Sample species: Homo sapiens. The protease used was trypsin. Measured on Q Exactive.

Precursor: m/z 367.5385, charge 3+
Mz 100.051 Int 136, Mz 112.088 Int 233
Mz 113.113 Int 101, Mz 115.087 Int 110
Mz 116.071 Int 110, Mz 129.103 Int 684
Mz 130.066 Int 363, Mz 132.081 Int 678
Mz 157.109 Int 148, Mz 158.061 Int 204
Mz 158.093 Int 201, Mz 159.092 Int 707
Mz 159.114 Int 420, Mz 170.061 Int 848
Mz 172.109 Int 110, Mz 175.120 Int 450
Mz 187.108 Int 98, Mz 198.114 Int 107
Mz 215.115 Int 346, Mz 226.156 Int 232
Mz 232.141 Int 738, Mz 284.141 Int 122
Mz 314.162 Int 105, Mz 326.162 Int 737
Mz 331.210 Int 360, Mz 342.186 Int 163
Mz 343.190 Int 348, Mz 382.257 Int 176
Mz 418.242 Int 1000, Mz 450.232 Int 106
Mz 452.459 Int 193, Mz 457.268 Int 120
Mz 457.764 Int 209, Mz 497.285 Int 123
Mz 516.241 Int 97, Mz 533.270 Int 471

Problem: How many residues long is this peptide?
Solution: The peptide is 9 residues long.

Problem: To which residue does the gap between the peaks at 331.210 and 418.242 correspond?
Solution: Measured gap 87.032 versus residue mass 87.032: a match to serine (S).

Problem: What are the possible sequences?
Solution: WRPKN[Deamidated]SVGR [0.99]

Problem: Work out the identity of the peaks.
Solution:
mz,ion
112.088,immonium R-17
157.109,y1-18
158.093,y1-17
159.092,immonium W
159.114,int. SV-28
175.120,y1
187.108,int. SV
215.115,y2-17
226.156,int. PK
232.141,y2
326.162,b2-17
331.210,y3
342.186,b5^2+
343.190,b2
382.257,int. RPK
418.242,y4
457.764,y8^2+
497.285,int. RPKN[Deamidated]
516.241,y5-17
533.270,y5

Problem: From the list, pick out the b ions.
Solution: b2 and b5.

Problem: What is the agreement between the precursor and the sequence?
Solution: Theoretical m/z = 367.5368, thus error = +4.5 ppm.

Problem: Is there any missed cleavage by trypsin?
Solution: 1 skipped, after K4.